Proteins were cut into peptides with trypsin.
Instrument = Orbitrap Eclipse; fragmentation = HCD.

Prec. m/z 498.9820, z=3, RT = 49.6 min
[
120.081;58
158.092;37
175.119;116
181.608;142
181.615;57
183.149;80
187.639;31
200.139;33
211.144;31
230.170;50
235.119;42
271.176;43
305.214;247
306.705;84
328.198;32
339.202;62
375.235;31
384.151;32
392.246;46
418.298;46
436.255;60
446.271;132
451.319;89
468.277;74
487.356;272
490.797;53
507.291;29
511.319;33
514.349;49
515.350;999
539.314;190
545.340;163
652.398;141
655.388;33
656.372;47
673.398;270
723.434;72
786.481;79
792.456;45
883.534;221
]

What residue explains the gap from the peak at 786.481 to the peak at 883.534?
The spacing of 97.053 matches proline (P), whose residue mass is 97.053.

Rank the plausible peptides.
* [TMTpro]-PLPPIQVASLR: 99%

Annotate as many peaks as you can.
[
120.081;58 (n/a)
158.092;37 (y1-NH3)
175.119;116 (y1)
181.608;142 (n/a)
181.615;57 (n/a)
183.149;80 (LP-CO internal)
187.639;31 (n/a)
200.139;33 (n/a)
211.144;31 (LP internal)
230.170;50 (n/a)
235.119;42 (n/a)
271.176;43 (y2-NH3)
305.214;247 (intact tag)
306.705;84 (n/a)
328.198;32 (y6-H2O(2+))
339.202;62 (PIQ internal)
375.235;31 (y3)
384.151;32 (n/a)
392.246;46 (n/a)
418.298;46 (n/a)
436.255;60 (PPIQ internal)
446.271;132 (y4)
451.319;89 (n/a)
468.277;74 (n/a)
487.356;272 (a2)
490.797;53 (y9(2+))
507.291;29 (n/a)
511.319;33 (n/a)
514.349;49 (n/a)
515.350;999 (b2)
539.314;190 (n/a)
545.340;163 (y5)
652.398;141 (n/a)
655.388;33 (y6-H2O)
656.372;47 (y6-NH3)
673.398;270 (y6)
723.434;72 (n/a)
786.481;79 (y7)
792.456;45 (n/a)
883.534;221 (y8)
]

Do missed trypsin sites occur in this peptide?
No site was missed.

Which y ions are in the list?
y1, y3, y4, y5, y6, y7, y8 and y9.

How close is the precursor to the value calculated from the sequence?
We calculate m/z 498.9824, so the error is -0.8 ppm.